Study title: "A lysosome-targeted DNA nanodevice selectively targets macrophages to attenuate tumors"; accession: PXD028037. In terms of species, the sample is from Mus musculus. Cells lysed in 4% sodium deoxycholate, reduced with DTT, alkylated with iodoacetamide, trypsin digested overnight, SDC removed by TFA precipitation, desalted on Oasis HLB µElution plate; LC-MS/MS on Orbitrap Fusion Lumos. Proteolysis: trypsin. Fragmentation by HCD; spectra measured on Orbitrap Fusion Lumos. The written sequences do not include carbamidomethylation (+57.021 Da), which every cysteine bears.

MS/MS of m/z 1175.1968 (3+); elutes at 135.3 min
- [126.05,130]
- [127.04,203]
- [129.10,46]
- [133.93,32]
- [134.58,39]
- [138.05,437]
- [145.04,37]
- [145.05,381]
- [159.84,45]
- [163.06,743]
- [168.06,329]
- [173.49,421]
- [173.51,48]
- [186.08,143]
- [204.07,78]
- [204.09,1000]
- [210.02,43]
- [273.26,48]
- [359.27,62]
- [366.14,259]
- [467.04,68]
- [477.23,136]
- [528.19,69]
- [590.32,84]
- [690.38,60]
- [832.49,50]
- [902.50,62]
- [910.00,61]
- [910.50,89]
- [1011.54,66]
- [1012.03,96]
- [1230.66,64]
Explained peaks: {"204.09": "ox HexNAc", "138.05": "ox HexNAc fragment", "168.06": "ox HexNAc-2H2O", "366.14": "ox HexHexNAc", "186.08": "ox HexNAc-H2O", "477.23": "b4", "1012.03": "Y1^2 M+1", "910.50": "Y0^2 M+1", "590.32": "b5", "528.19": "ox Hex2HexNAc", "1011.54": "Y1^2", "359.27": "y3", "902.50": "y8", "910.00": "Y0^2", "129.10": "y1-H2O"}
Peptide: FSELIVNN[+1702.5813]ATEELLVK isolated at M+2 [high, 90%]
Mods: an N-glycan of composition HexNAc2Hex8 on N8 | Formula: C146H241N21O77 | Calculated mass: 3520.5588 Da | Matched intensity: 54% | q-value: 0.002 | Source protein: Prosaposin (Psap, Q61207) | Organism: Mus musculus | Measured neutral mass: 3522.569 Da (M+2 peak) | Residues whose order the peaks leave open: F1-L4, V6-N8, A9-L13, L14-K16